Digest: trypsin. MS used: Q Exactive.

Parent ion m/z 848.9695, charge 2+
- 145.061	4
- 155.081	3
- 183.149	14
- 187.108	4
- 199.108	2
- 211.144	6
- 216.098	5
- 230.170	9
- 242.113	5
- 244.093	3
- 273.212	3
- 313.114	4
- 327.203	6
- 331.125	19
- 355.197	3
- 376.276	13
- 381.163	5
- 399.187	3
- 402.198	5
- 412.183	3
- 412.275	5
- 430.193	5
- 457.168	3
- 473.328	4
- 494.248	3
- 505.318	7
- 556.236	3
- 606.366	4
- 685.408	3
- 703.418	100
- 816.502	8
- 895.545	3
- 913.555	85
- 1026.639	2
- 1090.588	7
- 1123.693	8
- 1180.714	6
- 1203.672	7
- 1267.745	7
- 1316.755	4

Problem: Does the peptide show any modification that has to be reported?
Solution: The answer is yes: a TMT 6/10/11-plex tag on K15.

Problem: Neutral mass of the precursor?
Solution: Mass (neutral) 1695.924 Da, computed as (m/z − 1.00728) × 2.

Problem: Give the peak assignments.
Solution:
* 145.061 = b2
* 155.081 = int. GP
* 183.149 = int. PI-CO
* 187.108 = int. VS
* 199.108 = int. PT
* 211.144 = int. PI
* 216.098 = b3
* 230.170 = cleaved tag
* 242.113 = int. SGP
* 244.093 = int. GAD
* 313.114 = b4-H2O
* 331.125 = b4
* 355.197 = int. SGPI
* 376.276 = y1
* 402.198 = a5
* 412.183 = b5-H2O
* 430.193 = b5
* 505.318 = y2
* 556.236 = b7-H2O
* 606.366 = y3
* 685.408 = y4-H2O
* 703.418 = y4
* 816.502 = y5
* 895.545 = y6-H2O
* 913.555 = y6
* 1026.639 = y7
* 1123.693 = y8
* 1180.714 = y9
* 1267.745 = y10

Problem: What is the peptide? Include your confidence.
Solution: SGADVSGPIPLPTEK[+229.1629]
Reliability: firm
Close rivals: -

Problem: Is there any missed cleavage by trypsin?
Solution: None were missed.

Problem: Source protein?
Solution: Small ribosomal subunit protein uS10 (rpsJ, Q931G5), residues 32 to 46.